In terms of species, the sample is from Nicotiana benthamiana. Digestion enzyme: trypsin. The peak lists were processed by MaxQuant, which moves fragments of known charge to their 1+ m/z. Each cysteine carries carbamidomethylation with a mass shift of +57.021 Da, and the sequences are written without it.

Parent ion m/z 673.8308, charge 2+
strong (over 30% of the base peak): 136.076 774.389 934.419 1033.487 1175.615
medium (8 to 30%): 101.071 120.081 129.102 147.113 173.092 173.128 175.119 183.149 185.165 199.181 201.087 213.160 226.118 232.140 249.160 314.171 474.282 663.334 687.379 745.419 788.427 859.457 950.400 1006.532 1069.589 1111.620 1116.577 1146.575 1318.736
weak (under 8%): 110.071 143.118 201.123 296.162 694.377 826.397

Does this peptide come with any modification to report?
The answer is no.

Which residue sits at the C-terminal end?
R (arginine).

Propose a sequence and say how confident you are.
EALVCGQDWLR - 0.99

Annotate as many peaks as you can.
101.071: Q immonium; 173.092: a2; 175.119: y1; 201.087: b2; 296.162: b3-H2O; 314.171: b3; 474.282: y3; 774.389: y6; 934.419: y7; 1033.487: y8; 1146.575: y9

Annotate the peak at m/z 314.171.
You are looking at b3 at m/z 314.171, which corresponds to the first 3 residues (EAL), charge 1+.

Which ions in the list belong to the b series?
b2 and b3.

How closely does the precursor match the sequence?
Calc. m/z 673.8297, error +1.6 ppm.

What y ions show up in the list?
y1, y3, y6, y7, y8 and y9.